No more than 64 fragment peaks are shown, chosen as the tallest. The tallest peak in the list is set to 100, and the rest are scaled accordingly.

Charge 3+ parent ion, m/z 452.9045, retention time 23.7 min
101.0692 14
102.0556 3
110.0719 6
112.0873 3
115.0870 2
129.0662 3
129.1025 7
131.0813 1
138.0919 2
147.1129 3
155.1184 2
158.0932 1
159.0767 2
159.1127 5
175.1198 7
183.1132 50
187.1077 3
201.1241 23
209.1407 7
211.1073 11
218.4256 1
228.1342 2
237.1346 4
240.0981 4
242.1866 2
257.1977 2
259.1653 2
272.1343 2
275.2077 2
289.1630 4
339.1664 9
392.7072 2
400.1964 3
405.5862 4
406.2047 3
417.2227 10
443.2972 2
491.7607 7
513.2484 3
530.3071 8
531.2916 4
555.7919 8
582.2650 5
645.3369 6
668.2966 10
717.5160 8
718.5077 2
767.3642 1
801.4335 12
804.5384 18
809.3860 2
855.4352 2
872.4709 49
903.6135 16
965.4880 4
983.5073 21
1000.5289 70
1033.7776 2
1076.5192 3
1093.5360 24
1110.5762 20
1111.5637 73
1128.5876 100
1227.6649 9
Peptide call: EVQQARDLQNR (prob. 0.99)
PTMs: none | Theoretical neutral mass: 1355.6906 Da | Intensity explained: 67% | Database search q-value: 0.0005 | From protein: FAS-associated death domain protein (FADD, Q13158) | Protein's organism: Homo sapiens | Precursor neutral mass: 1355.692 Da
Identified fragments: 102.0556 [a1], 112.0873 [imm. R-NH3], 158.0932 [y1-NH3], 175.1198 [y1], 201.1241 [a2], 211.1073 [b2-H2O], 228.1342 [internal VQ], 272.1343 [y2-NH3], 289.1630 [y2], 339.1664 [b3-H2O], 392.7072 [y6-NH3²⁺], 400.1964 [y3-NH3], 417.2227 [y3], 491.7607 [y8-H2O²⁺], 530.3071 [y4], 555.7919 [y9-H2O²⁺], 645.3369 [y5], 801.4335 [y6], 809.3860 [b7-H2O], 855.4352 [y7-NH3], 872.4709 [y7], 983.5073 [y8-NH3], 1000.5289 [y8], 1110.5762 [y9-H2O], 1111.5637 [y9-NH3], 1128.5876 [y9], 1227.6649 [y10]

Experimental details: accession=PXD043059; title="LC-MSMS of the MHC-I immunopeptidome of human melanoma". Source species: Homo sapiens. Sample details: extract: MHC class I immunoprecipitated peptides. Enzyme field: none; sample not digested. These spectra were measured on orbitrap.